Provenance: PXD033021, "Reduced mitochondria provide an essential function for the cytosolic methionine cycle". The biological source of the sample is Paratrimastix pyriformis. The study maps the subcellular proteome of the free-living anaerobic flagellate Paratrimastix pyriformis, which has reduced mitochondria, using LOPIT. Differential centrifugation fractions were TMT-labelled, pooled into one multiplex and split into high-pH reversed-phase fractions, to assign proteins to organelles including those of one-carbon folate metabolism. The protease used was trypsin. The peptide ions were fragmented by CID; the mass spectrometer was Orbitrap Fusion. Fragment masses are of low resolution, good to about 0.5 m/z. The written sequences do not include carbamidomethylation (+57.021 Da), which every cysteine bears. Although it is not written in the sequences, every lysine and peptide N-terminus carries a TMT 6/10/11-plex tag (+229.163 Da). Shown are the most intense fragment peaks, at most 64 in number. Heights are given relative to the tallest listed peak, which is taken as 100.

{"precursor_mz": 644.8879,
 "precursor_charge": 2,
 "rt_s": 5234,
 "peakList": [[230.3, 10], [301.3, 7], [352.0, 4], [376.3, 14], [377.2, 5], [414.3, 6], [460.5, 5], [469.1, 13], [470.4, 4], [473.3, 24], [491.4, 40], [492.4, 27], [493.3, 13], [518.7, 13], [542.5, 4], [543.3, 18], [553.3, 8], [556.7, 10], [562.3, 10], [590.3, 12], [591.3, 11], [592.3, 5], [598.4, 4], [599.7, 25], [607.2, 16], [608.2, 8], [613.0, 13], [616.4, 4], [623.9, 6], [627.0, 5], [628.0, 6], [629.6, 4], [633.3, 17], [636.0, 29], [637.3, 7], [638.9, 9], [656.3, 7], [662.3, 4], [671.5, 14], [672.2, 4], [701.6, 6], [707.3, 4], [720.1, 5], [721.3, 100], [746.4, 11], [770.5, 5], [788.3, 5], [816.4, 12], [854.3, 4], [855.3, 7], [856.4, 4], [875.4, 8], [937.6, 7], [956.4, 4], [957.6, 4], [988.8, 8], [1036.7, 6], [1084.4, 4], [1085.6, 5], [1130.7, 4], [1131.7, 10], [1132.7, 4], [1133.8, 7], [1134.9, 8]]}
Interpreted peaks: 376.3 [y1+], 473.3 [y2+], 633.3 [y3+], 746.4 [y4+], 875.4 [y5+], 301.3 [b1+], 414.3 [b2+], 543.3 [b3+], 656.3 [b4+], 816.4 [b5+], 616.4 [y3-NH3+], 636.0 [parent-H2O++]
Call: ALELCPK
Estimated confidence: 99%
Modifications: only the fixed ones
Calculated mass: 1287.7626 Da
Mass error: -1.1 ppm
Bond coverage: 6 of 6
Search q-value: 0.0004
From protein: Peptidase c14 caspase catalytic subunit p20 (PAPYR_9199, A0ABQ8U8X9)
Location: 488-494
Taxon: Paratrimastix pyriformis
Residues the ladder does not order: none